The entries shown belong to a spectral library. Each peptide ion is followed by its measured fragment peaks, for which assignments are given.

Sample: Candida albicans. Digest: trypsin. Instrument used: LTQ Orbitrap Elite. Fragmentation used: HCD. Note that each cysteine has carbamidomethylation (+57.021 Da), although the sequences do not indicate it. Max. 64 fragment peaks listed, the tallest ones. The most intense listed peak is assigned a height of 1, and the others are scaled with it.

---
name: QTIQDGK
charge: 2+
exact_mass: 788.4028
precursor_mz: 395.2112
ions:
- m_z: 129.103
  height: 1.00
  annotation: "y1-H2O+"
- m_z: 204.136
  height: 0.90
  annotation: "y2+"
- m_z: 430.195
  height: 0.50
  annotation: "y4-NH3+"
- m_z: 147.114
  height: 0.48
  annotation: "y1+"
- m_z: 319.163
  height: 0.48
  annotation: "y3+"
- m_z: 208.892
  height: 0.44
- m_z: 212.105
  height: 0.42
  annotation: "b2-H2O+"
- m_z: 130.087
  height: 0.41
  annotation: "y1-NH3+"
- m_z: 386.208
  height: 0.31
  annotation: "p-H2O++"
- m_z: 184.109
  height: 0.30
- m_z: 101.072
  height: 0.30
  annotation: "a1+"
- m_z: 560.310
  height: 0.28
  annotation: "y5+"
- m_z: 651.287
  height: 0.28
- m_z: 200.861
  height: 0.27
- m_z: 447.222
  height: 0.27
  annotation: "y4+"
- m_z: 140.071
  height: 0.27
- m_z: 631.294
  height: 0.26
- m_z: 198.863
  height: 0.25
- m_z: 175.120
  height: 0.24
- m_z: 110.072
  height: 0.24
- m_z: 185.094
  height: 0.23
- m_z: 568.273
  height: 0.21
  annotation: "b5-H2O+"
- m_z: 140.905
  height: 0.20
- m_z: 429.211
  height: 0.19
  annotation: "y4-H2O+"
- m_z: 397.216
  height: 0.18
- m_z: 155.017
  height: 0.18
- m_z: 338.162
  height: 0.15
- m_z: 186.125
  height: 0.15
  annotation: "y2-H2O+"
- m_z: 210.889
  height: 0.14
- m_z: 290.114
  height: 0.13
- m_z: 675.315
  height: 0.13
- m_z: 206.895
  height: 0.13
- m_z: 654.333
  height: 0.13
- m_z: 769.371
  height: 0.12
- m_z: 167.082
  height: 0.12
- m_z: 213.087
  height: 0.12
  annotation: "b2-NH3+"
- m_z: 136.076
  height: 0.12
- m_z: 187.145
  height: 0.11
- m_z: 138.908
  height: 0.11
- m_z: 218.920
  height: 0.11
- m_z: 173.130
  height: 0.10
- m_z: 221.129
  height: 0.10
- m_z: 142.901
  height: 0.10
- m_z: 280.166
  height: 0.09
- m_z: 325.187
  height: 0.09
  annotation: "b3-H2O+"
- m_z: 387.132
  height: 0.09
- m_z: 158.093
  height: 0.09
- m_z: 554.229
  height: 0.09
- m_z: 358.210
  height: 0.09
- m_z: 195.077
  height: 0.08
- m_z: 419.227
  height: 0.08
- m_z: 580.309
  height: 0.08
- m_z: 653.337
  height: 0.08
- m_z: 204.118
  height: 0.08
- m_z: 412.185
  height: 0.08
- m_z: 290.147
  height: 0.08
- m_z: 233.093
  height: 0.07
- m_z: 230.116
  height: 0.07
  annotation: "b2+"
- m_z: 301.153
  height: 0.07
  annotation: "y3-H2O+"
- m_z: 278.110
  height: 0.07
- m_z: 141.103
  height: 0.07
- m_z: 196.866
  height: 0.07
- m_z: 387.696
  height: 0.07
- m_z: 194.093
  height: 0.07
ID confidence: 99%

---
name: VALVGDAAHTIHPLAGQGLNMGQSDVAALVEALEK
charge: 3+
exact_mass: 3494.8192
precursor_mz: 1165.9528
ions:
- m_z: 284.198
  height: 1.00
  annotation: "b3+"
- m_z: 171.114
  height: 0.77
  annotation: "b2+"
- m_z: 1185.643
  height: 0.52
  annotation: "b12+"
- m_z: 1430.757
  height: 0.47
- m_z: 1157.635
  height: 0.47
  annotation: "y11+"
- m_z: 1429.771
  height: 0.47
  annotation: "y14+"
- m_z: 147.114
  height: 0.42
  annotation: "y1+"
- m_z: 460.279
  height: 0.42
  annotation: "y4+"
- m_z: 589.321
  height: 0.42
  annotation: "y5+"
- m_z: 1557.780
  height: 0.41
- m_z: 1156.605
  height: 0.40
  annotation: "y23++ M+1"
- m_z: 968.527
  height: 0.40
  annotation: "b20++"
- m_z: 1244.679
  height: 0.39
  annotation: "y12+"
- m_z: 943.555
  height: 0.36
  annotation: "y9+"
- m_z: 688.395
  height: 0.33
  annotation: "y6+"
- m_z: 912.017
  height: 0.31
- m_z: 129.103
  height: 0.31
  annotation: "y1-H2O+"
- m_z: 1048.593
  height: 0.27
  annotation: "b11+"
- m_z: 110.072
  height: 0.27
  annotation: "imm(H)"
- m_z: 143.119
  height: 0.26
  annotation: "a2+"
- m_z: 855.463
  height: 0.26
  annotation: "b18++ M+1"
- m_z: 276.158
  height: 0.26
  annotation: "y2+"
- m_z: 1227.637
  height: 0.25
  annotation: "b25++"
- m_z: 1228.120
  height: 0.25
- m_z: 258.146
  height: 0.24
  annotation: "y2-H2O+"
- m_z: 239.177
  height: 0.22
- m_z: 911.494
  height: 0.22
  annotation: "b19++"
- m_z: 897.499
  height: 0.21
- m_z: 1460.787
  height: 0.21
- m_z: 1156.097
  height: 0.20
  annotation: "y23++"
- m_z: 698.384
  height: 0.20
  annotation: "b14++"
- m_z: 854.961
  height: 0.20
  annotation: "b18++"
- m_z: 734.409
  height: 0.20
- m_z: 1674.823
  height: 0.20
  annotation: "y16+"
- m_z: 1158.619
  height: 0.19
- m_z: 1245.661
  height: 0.19
- m_z: 389.242
  height: 0.19
  annotation: "y3+"
- m_z: 872.496
  height: 0.19
  annotation: "y8+"
- m_z: 1560.792
  height: 0.18
  annotation: "y15+"
- m_z: 1034.044
  height: 0.18
  annotation: "b21++"
- m_z: 906.489
  height: 0.18
- m_z: 801.476
  height: 0.18
  annotation: "y7+"
- m_z: 834.445
  height: 0.17
  annotation: "b9+"
- m_z: 1561.765
  height: 0.17
- m_z: 1348.179
  height: 0.17
  annotation: "b28++"
- m_z: 826.949
  height: 0.17
- m_z: 1269.635
  height: 0.17
- m_z: 136.077
  height: 0.17
- m_z: 130.087
  height: 0.16
  annotation: "y1-NH3+"
- m_z: 979.505
  height: 0.16
- m_z: 689.389
  height: 0.16
  annotation: "b14-H2O++"
- m_z: 1062.547
  height: 0.16
  annotation: "b22++"
- m_z: 355.274
  height: 0.16
- m_z: 120.082
  height: 0.16
- m_z: 1459.757
  height: 0.16
- m_z: 1458.766
  height: 0.16
- m_z: 1030.567
  height: 0.16
  annotation: "b11-H2O+"
- m_z: 1160.264
  height: 0.16
  annotation: "p-NH3+++"
- m_z: 218.151
  height: 0.15
- m_z: 936.496
  height: 0.15
- m_z: 1147.592
  height: 0.15
  annotation: "y23-NH3++"
- m_z: 202.083
  height: 0.14
- m_z: 970.017
  height: 0.14
- m_z: 185.166
  height: 0.14
ID confidence: 99%

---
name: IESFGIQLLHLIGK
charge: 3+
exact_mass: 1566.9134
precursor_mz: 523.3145
ions:
- m_z: 120.082
  height: 1.00
  annotation: "imm(F)"
- m_z: 215.140
  height: 0.94
  annotation: "a2+"
- m_z: 187.145
  height: 0.59
- m_z: 104.072
  height: 0.52
- m_z: 207.114
  height: 0.50
- m_z: 204.136
  height: 0.46
  annotation: "y2+"
- m_z: 243.135
  height: 0.44
  annotation: "b2+"
- m_z: 292.131
  height: 0.33
  annotation: "internal SFG"
- m_z: 110.072
  height: 0.32
  annotation: "imm(H)"
- m_z: 129.103
  height: 0.32
  annotation: "y1-H2O+"
- m_z: 147.114
  height: 0.30
  annotation: "y1+"
- m_z: 324.229
  height: 0.29
- m_z: 143.119
  height: 0.27
- m_z: 102.056
  height: 0.27
  annotation: "imm(E)"
- m_z: 211.145
  height: 0.27
- m_z: 201.124
  height: 0.26
- m_z: 130.087
  height: 0.23
  annotation: "y1-NH3+"
- m_z: 101.072
  height: 0.21
  annotation: "imm(Q)"
- m_z: 364.238
  height: 0.21
  annotation: "internal LLH"
- m_z: 136.077
  height: 0.21
- m_z: 251.151
  height: 0.19
- m_z: 301.062
  height: 0.19
- m_z: 175.121
  height: 0.19
- m_z: 108.045
  height: 0.18
- m_z: 199.181
  height: 0.18
- m_z: 567.365
  height: 0.17
  annotation: "y5+"
- m_z: 921.590
  height: 0.17
  annotation: "y8+"
- m_z: 229.120
  height: 0.15
- m_z: 235.109
  height: 0.15
- m_z: 680.447
  height: 0.14
  annotation: "y6+"
- m_z: 187.108
  height: 0.13
  annotation: "y2-NH3+"
- m_z: 317.221
  height: 0.13
  annotation: "y3+"
- m_z: 299.063
  height: 0.13
- m_z: 201.197
  height: 0.13
- m_z: 437.313
  height: 0.12
- m_z: 183.151
  height: 0.12
- m_z: 197.129
  height: 0.11
- m_z: 173.130
  height: 0.11
- m_z: 185.129
  height: 0.11
- m_z: 302.061
  height: 0.11
- m_z: 299.174
  height: 0.10
  annotation: "internal GIQ"
- m_z: 242.151
  height: 0.10
- m_z: 157.134
  height: 0.10
- m_z: 793.535
  height: 0.10
  annotation: "y7+"
- m_z: 144.081
  height: 0.10
- m_z: 132.082
  height: 0.10
- m_z: 429.251
  height: 0.09
- m_z: 430.306
  height: 0.09
  annotation: "y4+"
- m_z: 167.056
  height: 0.09
- m_z: 217.156
  height: 0.09
- m_z: 429.200
  height: 0.09
- m_z: 475.268
  height: 0.09
- m_z: 186.124
  height: 0.09
  annotation: "y2-H2O+"
- m_z: 171.113
  height: 0.09
- m_z: 775.495
  height: 0.09
- m_z: 126.056
  height: 0.08
- m_z: 1092.693
  height: 0.08
  annotation: "y10+ M+1"
- m_z: 201.087
  height: 0.08
- m_z: 904.561
  height: 0.08
  annotation: "y8-NH3+"
- m_z: 205.098
  height: 0.08
- m_z: 605.379
  height: 0.08
- m_z: 1091.697
  height: 0.08
  annotation: "y10+"
- m_z: 217.083
  height: 0.07
- m_z: 701.442
  height: 0.07
ID confidence: 99%

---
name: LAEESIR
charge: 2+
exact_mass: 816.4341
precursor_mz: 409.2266
ions:
- m_z: 633.324
  height: 1.00
  annotation: "y5+"
- m_z: 704.361
  height: 1.00
  annotation: "y6+"
- m_z: 157.135
  height: 0.73
  annotation: "a2+"
- m_z: 232.113
  height: 0.61
- m_z: 175.120
  height: 0.49
  annotation: "y1+"
- m_z: 561.303
  height: 0.44
- m_z: 504.281
  height: 0.37
  annotation: "y4+"
- m_z: 185.130
  height: 0.34
  annotation: "b2+"
- m_z: 375.238
  height: 0.27
  annotation: "y3+"
- m_z: 187.145
  height: 0.26
- m_z: 333.190
  height: 0.24
- m_z: 602.329
  height: 0.19
- m_z: 448.218
  height: 0.19
- m_z: 615.313
  height: 0.15
  annotation: "y5-H2O+"
- m_z: 158.093
  height: 0.15
  annotation: "y1-NH3+"
- m_z: 215.086
  height: 0.13
- m_z: 133.044
  height: 0.12
- m_z: 201.088
  height: 0.12
  annotation: "internal AE"
- m_z: 173.130
  height: 0.09
  annotation: "internal SI-CO"
- m_z: 102.056
  height: 0.08
  annotation: "imm(E)"
- m_z: 260.107
  height: 0.08
- m_z: 271.178
  height: 0.08
  annotation: "y2-NH3+"
- m_z: 173.093
  height: 0.08
  annotation: "internal AE-CO"
- m_z: 486.270
  height: 0.07
  annotation: "y4-H2O+"
- m_z: 187.091
  height: 0.07
- m_z: 141.103
  height: 0.07
- m_z: 215.140
  height: 0.07
- m_z: 660.370
  height: 0.06
- m_z: 195.090
  height: 0.06
- m_z: 288.204
  height: 0.05
  annotation: "y2+"
- m_z: 616.308
  height: 0.05
- m_z: 201.125
  height: 0.05
  annotation: "internal SI"
- m_z: 358.210
  height: 0.05
  annotation: "y3-NH3+"
- m_z: 531.294
  height: 0.05
- m_z: 686.351
  height: 0.05
  annotation: "y6-H2O+"
- m_z: 169.098
  height: 0.05
- m_z: 115.088
  height: 0.05
- m_z: 328.115
  height: 0.05
  annotation: "internal EES-H2O"
- m_z: 432.222
  height: 0.05
- m_z: 143.118
  height: 0.04
- m_z: 241.083
  height: 0.04
  annotation: "internal EE-H2O"
- m_z: 214.102
  height: 0.04
- m_z: 129.103
  height: 0.04
- m_z: 303.179
  height: 0.04
- m_z: 346.127
  height: 0.04
  annotation: "internal EES"
- m_z: 161.039
  height: 0.04
- m_z: 112.088
  height: 0.04
  annotation: "imm(R-NH3)"
- m_z: 116.071
  height: 0.03
- m_z: 687.339
  height: 0.03
  annotation: "y6-NH3+"
- m_z: 399.153
  height: 0.03
- m_z: 487.264
  height: 0.03
- m_z: 316.162
  height: 0.03
- m_z: 116.017
  height: 0.03
- m_z: 110.072
  height: 0.03
- m_z: 330.131
  height: 0.03
  annotation: "internal AEE"
- m_z: 395.195
  height: 0.03
- m_z: 101.072
  height: 0.02
- m_z: 417.164
  height: 0.02
  annotation: "internal AEES"
- m_z: 175.135
  height: 0.02
- m_z: 259.093
  height: 0.02
  annotation: "internal EE"
- m_z: 130.087
  height: 0.02
- m_z: 544.277
  height: 0.02
- m_z: 136.077
  height: 0.02
- m_z: 113.072
  height: 0.02
ID confidence: 99%

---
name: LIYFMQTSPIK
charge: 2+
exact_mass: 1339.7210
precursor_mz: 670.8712
ions:
- m_z: 136.076
  height: 1.00
  annotation: "imm(Y)"
- m_z: 199.182
  height: 0.90
  annotation: "a2+"
- m_z: 120.082
  height: 0.69
  annotation: "imm(F)"
- m_z: 173.093
  height: 0.50
- m_z: 145.098
  height: 0.48
- m_z: 227.177
  height: 0.41
  annotation: "b2+"
- m_z: 129.103
  height: 0.37
  annotation: "y1-H2O+"
- m_z: 1114.564
  height: 0.35
  annotation: "y9+"
- m_z: 341.220
  height: 0.35
- m_z: 147.114
  height: 0.31
  annotation: "y1+"
- m_z: 175.120
  height: 0.28
- m_z: 159.092
  height: 0.24
- m_z: 951.502
  height: 0.24
  annotation: "y8+"
- m_z: 804.434
  height: 0.24
  annotation: "y7+"
- m_z: 101.072
  height: 0.22
  annotation: "imm(Q)"
- m_z: 283.146
  height: 0.22
  annotation: "internal YF-CO"
- m_z: 357.252
  height: 0.22
  annotation: "y3+"
- m_z: 851.462
  height: 0.19
- m_z: 203.104
  height: 0.19
- m_z: 694.372
  height: 0.19
- m_z: 110.072
  height: 0.19
- m_z: 187.073
  height: 0.18
- m_z: 850.460
  height: 0.17
- m_z: 231.098
  height: 0.17
- m_z: 201.124
  height: 0.17
- m_z: 102.056
  height: 0.17
- m_z: 1166.573
  height: 0.16
- m_z: 1095.540
  height: 0.16
- m_z: 183.150
  height: 0.16
  annotation: "internal PI-CO"
- m_z: 444.282
  height: 0.15
  annotation: "y4+"
- m_z: 595.303
  height: 0.15
- m_z: 130.087
  height: 0.15
  annotation: "y1-NH3+"
- m_z: 211.146
  height: 0.13
  annotation: "internal PI"
- m_z: 244.167
  height: 0.13
- m_z: 249.161
  height: 0.12
  annotation: "internal IY-CO"
- m_z: 173.129
  height: 0.12
- m_z: 1035.531
  height: 0.12
- m_z: 980.506
  height: 0.12
- m_z: 311.141
  height: 0.12
  annotation: "internal YF"
- m_z: 673.401
  height: 0.12
- m_z: 545.336
  height: 0.12
  annotation: "y5+"
- m_z: 1063.523
  height: 0.11
  annotation: "b9-H2O+"
- m_z: 279.140
  height: 0.10
- m_z: 215.140
  height: 0.10
- m_z: 277.156
  height: 0.10
  annotation: "internal IY"
- m_z: 916.458
  height: 0.09
- m_z: 269.129
  height: 0.09
- m_z: 157.098
  height: 0.09
  annotation: "internal SP-CO"
- m_z: 182.082
  height: 0.08
- m_z: 187.145
  height: 0.08
- m_z: 245.078
  height: 0.08
- m_z: 159.077
  height: 0.07
- m_z: 863.457
  height: 0.07
- m_z: 116.072
  height: 0.07
- m_z: 244.130
  height: 0.07
- m_z: 1094.546
  height: 0.07
- m_z: 260.198
  height: 0.07
  annotation: "y2+"
- m_z: 201.088
  height: 0.07
- m_z: 229.120
  height: 0.07
- m_z: 185.093
  height: 0.07
  annotation: "internal SP"
- m_z: 979.511
  height: 0.07
- m_z: 143.082
  height: 0.06
- m_z: 228.136
  height: 0.06
- m_z: 882.350
  height: 0.06
ID confidence: 99%

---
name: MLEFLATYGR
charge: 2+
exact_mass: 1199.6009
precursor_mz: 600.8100
ions:
- m_z: 120.082
  height: 1.00
  annotation: "imm(F)"
- m_z: 217.138
  height: 0.91
  annotation: "a2+"
- m_z: 201.125
  height: 0.82
- m_z: 429.248
  height: 0.71
- m_z: 229.119
  height: 0.53
- m_z: 956.489
  height: 0.42
  annotation: "y8+"
- m_z: 136.076
  height: 0.41
  annotation: "imm(Y)"
- m_z: 567.292
  height: 0.36
  annotation: "y5+"
- m_z: 129.103
  height: 0.36
- m_z: 827.447
  height: 0.35
  annotation: "y7+"
- m_z: 245.132
  height: 0.33
  annotation: "b2+"
- m_z: 814.467
  height: 0.32
- m_z: 147.114
  height: 0.30
- m_z: 680.377
  height: 0.27
  annotation: "y6+"
- m_z: 172.117
  height: 0.27
- m_z: 175.120
  height: 0.25
  annotation: "y1+"
- m_z: 102.056
  height: 0.24
  annotation: "imm(E)"
- m_z: 104.054
  height: 0.24
  annotation: "imm(M)"
- m_z: 772.439
  height: 0.22
- m_z: 110.072
  height: 0.20
- m_z: 213.125
  height: 0.18
- m_z: 243.135
  height: 0.17
- m_z: 132.082
  height: 0.16
- m_z: 130.087
  height: 0.16
- m_z: 215.140
  height: 0.16
- m_z: 159.093
  height: 0.15
- m_z: 374.177
  height: 0.15
  annotation: "b3+"
- m_z: 199.182
  height: 0.14
- m_z: 386.724
  height: 0.14
- m_z: 198.125
  height: 0.13
- m_z: 496.255
  height: 0.12
  annotation: "y4+"
- m_z: 283.143
  height: 0.12
- m_z: 258.147
  height: 0.11
- m_z: 261.159
  height: 0.11
- m_z: 173.093
  height: 0.11
- m_z: 183.150
  height: 0.11
- m_z: 233.166
  height: 0.10
- m_z: 212.105
  height: 0.10
- m_z: 342.206
  height: 0.10
- m_z: 249.124
  height: 0.10
- m_z: 590.332
  height: 0.10
- m_z: 859.473
  height: 0.10
- m_z: 604.326
  height: 0.09
- m_z: 201.089
  height: 0.09
- m_z: 277.119
  height: 0.09
- m_z: 200.141
  height: 0.09
- m_z: 101.072
  height: 0.09
- m_z: 528.318
  height: 0.09
- m_z: 230.115
  height: 0.09
- m_z: 703.415
  height: 0.09
- m_z: 912.499
  height: 0.09
- m_z: 712.385
  height: 0.08
- m_z: 226.120
  height: 0.08
- m_z: 185.130
  height: 0.08
- m_z: 211.145
  height: 0.08
- m_z: 183.114
  height: 0.08
- m_z: 143.118
  height: 0.08
- m_z: 177.104
  height: 0.08
- m_z: 286.142
  height: 0.08
- m_z: 395.205
  height: 0.07
  annotation: "y3+"
- m_z: 207.114
  height: 0.07
- m_z: 915.515
  height: 0.07
- m_z: 124.113
  height: 0.07
- m_z: 407.736
  height: 0.07
ID confidence: 99%